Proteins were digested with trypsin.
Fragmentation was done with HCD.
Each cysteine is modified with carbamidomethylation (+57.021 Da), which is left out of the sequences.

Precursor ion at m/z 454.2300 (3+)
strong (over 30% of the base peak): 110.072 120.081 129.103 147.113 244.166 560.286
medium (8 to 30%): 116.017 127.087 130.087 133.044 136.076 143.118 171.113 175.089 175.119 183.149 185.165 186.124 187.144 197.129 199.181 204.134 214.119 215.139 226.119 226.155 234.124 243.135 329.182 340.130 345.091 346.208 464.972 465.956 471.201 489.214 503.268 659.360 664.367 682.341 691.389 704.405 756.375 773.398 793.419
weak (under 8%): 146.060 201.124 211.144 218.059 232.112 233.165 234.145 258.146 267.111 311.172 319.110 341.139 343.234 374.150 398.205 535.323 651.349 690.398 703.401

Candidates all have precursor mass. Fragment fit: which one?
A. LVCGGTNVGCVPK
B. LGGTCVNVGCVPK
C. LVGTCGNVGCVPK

Pick B, LGGTCVNVGCVPK. Matching the b and y ions to the spectrum gives 7 for A, 10 for B and 7 for C.

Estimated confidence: firm, 99%
What each peak is:
y1+ 147.113
y2+ 244.166
y3+ 343.234
y4+ 503.268
y5+ 560.286
y6+ 659.360
y7+ 773.398
b2+ 171.113
b4+ 329.182
b5+ 489.214
y1-H2O+ 129.103
y1-NH3+ 130.087
y2-H2O+ 226.155
y7-NH3+ 756.375
b4-H2O+ 311.172
b5-H2O+ 471.201
a2+ 143.118
int(GTC) 319.110
int(CVN) 374.150
C(cam) immonium 133.044